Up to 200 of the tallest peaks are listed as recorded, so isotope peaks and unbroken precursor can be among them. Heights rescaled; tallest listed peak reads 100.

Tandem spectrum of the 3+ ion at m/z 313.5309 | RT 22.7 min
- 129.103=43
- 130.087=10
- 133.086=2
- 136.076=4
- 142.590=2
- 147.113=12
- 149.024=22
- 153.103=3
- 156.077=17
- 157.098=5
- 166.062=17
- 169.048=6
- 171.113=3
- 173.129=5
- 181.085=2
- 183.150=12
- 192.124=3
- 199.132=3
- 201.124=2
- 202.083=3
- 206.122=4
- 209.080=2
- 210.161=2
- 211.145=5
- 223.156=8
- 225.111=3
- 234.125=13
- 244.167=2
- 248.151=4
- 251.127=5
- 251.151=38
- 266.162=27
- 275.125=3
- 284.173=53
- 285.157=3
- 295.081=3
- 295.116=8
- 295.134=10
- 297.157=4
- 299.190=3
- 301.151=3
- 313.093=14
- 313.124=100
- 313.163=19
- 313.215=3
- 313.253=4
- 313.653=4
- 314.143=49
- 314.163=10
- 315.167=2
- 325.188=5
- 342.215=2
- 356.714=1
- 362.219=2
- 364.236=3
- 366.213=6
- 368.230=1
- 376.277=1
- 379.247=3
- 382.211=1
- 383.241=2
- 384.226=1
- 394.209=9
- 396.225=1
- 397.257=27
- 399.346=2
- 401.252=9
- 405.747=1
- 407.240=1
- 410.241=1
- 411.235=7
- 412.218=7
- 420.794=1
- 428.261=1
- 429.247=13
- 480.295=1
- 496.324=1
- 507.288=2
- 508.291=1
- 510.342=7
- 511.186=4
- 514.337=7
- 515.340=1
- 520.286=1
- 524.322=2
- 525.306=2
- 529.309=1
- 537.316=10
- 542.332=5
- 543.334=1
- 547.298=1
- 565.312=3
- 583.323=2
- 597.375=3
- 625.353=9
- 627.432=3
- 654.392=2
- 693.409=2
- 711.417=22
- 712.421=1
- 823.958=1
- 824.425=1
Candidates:
- KVGGSIIHK [99%]
Formula: C42H75N13O11 | Theoretical neutral mass: 937.5709 Da | Precursor error: -0.0 ppm | Share of listed intensity explained: 38% | Taxon: Homo sapiens | Order not fixed by the main ion series: none
Ions assigned: y1-H2O 129.103 | y1-NH3 130.087 | y2++ 142.590 | y1 147.113 | y3++ 199.132 | internal GGS 202.083 | b5-H2O++ 206.122 | b2-H2O 210.161 | b2-NH3 211.145 | y2-H2O 266.162 | y2 284.173 | y5++ 299.190 | internal VGGS 301.151 | internal GGSI 315.167 | b4-NH3 325.188 | b4 342.215 | internal IIH 364.236 | y3-H2O 379.247 | y3 397.257 | a5 401.252 | y8++ 405.747 | b5-H2O 411.235 | b5-NH3 412.218 | b5 429.247 | y4 510.342 | a6 514.337 | a6 isotope 515.340 | b6-H2O 524.322 | b6-NH3 525.306 | b6 542.332 | b6 isotope 543.334 | y5 597.375 | y6 654.392 | y7-H2O 693.409 | y7 711.417 | y7 isotope 712.421

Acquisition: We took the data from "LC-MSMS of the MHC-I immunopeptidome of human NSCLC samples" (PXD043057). The sample under study is from Homo sapiens. The sample: material: lung tumor tissue; clinical group: non-small cell lung carcinoma; extract: MHC class I immunoprecipitation (W6/32), eluted peptides. No protease step here; the peptides were measured undigested. The data come from orbitrap.